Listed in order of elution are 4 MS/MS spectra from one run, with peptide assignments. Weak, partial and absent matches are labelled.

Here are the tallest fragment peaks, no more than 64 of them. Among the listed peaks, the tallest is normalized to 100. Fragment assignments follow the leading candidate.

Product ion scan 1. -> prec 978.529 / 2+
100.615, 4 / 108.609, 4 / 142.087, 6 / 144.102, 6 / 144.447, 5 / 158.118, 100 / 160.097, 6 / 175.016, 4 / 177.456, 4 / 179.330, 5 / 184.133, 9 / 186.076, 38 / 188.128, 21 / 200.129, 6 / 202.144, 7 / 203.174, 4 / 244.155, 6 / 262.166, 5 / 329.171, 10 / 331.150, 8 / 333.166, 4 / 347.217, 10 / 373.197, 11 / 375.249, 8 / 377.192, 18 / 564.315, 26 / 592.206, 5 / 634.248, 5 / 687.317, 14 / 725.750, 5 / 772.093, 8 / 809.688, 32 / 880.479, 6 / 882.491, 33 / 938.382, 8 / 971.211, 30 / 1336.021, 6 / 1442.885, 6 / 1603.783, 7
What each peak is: none made
Proposed sequence: not identified

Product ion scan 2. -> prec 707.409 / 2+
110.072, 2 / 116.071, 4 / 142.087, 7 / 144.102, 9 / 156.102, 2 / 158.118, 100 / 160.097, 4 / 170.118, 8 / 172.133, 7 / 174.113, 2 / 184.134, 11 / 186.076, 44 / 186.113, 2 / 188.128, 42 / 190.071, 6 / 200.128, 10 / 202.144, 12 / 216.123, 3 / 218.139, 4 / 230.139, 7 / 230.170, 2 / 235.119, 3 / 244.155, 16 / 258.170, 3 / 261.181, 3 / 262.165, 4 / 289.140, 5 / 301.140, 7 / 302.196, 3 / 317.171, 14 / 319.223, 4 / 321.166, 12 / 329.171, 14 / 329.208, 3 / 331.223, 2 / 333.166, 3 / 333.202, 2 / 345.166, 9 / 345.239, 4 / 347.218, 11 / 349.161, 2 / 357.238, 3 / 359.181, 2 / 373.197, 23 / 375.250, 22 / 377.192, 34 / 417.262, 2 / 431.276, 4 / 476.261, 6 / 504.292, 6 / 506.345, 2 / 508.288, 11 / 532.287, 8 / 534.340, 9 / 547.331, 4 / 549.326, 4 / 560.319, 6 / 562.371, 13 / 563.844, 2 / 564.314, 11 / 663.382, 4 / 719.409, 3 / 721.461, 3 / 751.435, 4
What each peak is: none made
Proposed sequence: no confident match

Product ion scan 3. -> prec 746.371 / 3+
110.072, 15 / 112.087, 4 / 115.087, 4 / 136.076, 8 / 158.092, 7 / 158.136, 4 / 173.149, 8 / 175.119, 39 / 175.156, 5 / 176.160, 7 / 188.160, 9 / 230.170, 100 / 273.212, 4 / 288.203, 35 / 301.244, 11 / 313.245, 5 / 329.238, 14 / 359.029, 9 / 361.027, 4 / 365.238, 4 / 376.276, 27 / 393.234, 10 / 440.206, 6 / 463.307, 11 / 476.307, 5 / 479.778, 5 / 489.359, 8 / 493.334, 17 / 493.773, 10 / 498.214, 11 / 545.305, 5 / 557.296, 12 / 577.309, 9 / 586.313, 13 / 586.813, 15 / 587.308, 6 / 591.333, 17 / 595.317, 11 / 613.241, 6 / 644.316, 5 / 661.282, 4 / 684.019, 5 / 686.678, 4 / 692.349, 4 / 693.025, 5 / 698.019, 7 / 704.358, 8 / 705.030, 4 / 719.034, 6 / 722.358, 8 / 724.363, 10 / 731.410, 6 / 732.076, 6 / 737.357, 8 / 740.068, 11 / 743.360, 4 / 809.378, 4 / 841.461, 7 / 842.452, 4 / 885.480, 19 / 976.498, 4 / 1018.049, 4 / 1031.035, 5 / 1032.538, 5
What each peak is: none made
Proposed sequence: unassigned

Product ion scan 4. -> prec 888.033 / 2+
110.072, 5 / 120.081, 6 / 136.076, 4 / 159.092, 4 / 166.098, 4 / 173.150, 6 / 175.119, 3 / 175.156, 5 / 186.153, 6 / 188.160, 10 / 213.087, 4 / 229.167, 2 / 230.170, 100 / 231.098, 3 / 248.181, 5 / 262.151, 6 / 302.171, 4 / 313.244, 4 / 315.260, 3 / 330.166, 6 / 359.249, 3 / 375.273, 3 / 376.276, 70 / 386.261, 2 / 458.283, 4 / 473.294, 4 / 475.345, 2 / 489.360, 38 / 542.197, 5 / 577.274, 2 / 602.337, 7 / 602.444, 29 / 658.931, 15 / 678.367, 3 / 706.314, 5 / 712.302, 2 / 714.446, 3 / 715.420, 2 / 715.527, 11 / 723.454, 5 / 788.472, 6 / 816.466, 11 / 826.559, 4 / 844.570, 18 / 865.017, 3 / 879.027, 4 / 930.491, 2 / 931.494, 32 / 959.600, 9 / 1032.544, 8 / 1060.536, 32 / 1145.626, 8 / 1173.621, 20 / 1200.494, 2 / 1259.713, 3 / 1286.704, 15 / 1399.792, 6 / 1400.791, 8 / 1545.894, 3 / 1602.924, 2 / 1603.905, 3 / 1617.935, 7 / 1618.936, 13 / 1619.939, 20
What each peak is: none made
Proposed sequence: no confident match

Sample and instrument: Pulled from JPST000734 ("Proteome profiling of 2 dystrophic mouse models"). The sample derives from Mus musculus. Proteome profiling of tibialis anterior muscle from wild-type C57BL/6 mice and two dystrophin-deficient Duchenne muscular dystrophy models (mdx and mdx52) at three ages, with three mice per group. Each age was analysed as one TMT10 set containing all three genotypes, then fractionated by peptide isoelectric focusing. Sample details: strain: C57BL/6 background; material: tibialis anterior muscle; health: mixed: healthy and Duchenne muscular dystrophy models; multiplexed genotypes: wild type, mdx, mdx52 (3 mice each); fraction: IEF fraction 27. Enzyme used for proteolysis: trypsin. Tandem mass spectra were obtained on Q Exactive by means of HCD fragmentation.